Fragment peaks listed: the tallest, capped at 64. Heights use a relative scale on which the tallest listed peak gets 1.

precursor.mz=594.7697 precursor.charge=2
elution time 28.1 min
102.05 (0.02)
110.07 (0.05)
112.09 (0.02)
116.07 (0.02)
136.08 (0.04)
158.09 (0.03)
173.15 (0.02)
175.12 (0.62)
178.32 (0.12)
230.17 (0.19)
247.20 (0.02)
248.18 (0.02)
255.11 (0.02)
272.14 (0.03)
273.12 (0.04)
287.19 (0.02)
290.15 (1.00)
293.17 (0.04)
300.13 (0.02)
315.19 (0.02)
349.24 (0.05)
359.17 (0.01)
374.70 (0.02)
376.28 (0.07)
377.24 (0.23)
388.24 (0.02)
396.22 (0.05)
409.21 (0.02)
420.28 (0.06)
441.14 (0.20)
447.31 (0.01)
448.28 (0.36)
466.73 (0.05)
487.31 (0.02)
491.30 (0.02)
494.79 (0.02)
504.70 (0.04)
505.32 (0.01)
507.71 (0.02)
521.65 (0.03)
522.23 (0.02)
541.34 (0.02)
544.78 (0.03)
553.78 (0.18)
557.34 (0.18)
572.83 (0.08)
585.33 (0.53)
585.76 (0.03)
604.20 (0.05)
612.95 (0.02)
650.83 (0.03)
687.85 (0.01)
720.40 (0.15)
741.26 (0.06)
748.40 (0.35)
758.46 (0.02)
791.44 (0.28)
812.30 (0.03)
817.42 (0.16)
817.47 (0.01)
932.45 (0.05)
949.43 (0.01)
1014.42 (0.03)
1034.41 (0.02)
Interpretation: (tmt)-FAHYC(triox)DR (0.90)
Mods: a TMT 6/10/11-plex tag on the N-terminus and trioxidation on C5
Molecular formula: C48[13C]4H74N13[15N]O16S
Share of listed intensity explained: 73%
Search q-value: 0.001
Protein's organism: Mus musculus
Measured neutral mass: 1187.525 Da
Order taken from the database: none
Peak identities:
Imm-H	110.07
Imm-R-NH3	112.09
Imm-Y	136.08
y1-NH3	158.09
y1	175.12
tag ion	230.17
y2-H2O	272.14
y2-NH3	273.12
y2	290.15
a1	349.24
b4²⁺	374.70
b1	377.24
a2	420.28
y3	441.14
b2	448.28
b6²⁺	507.71
a3	557.34
b3	585.33
precursor-H2O²⁺	585.76
y4	604.20
a4	720.40
y5	741.26
b4	748.40
y6	812.30
b6	1014.42

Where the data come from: organism=Mus musculus. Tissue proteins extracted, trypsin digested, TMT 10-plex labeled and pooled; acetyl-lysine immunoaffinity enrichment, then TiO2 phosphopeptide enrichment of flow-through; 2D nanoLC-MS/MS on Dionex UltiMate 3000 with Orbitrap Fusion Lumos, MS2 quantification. Sample details: strain: C57BL/6J; material: quadriceps muscle; extract: TiO2 phosphopeptide enrichment (acetyl-lysine flow-through); sex: female; mixed groups: young, aged, aged + Corylin, pooled reference. The protease here was trypsin. Data acquired on Orbitrap Fusion Lumos.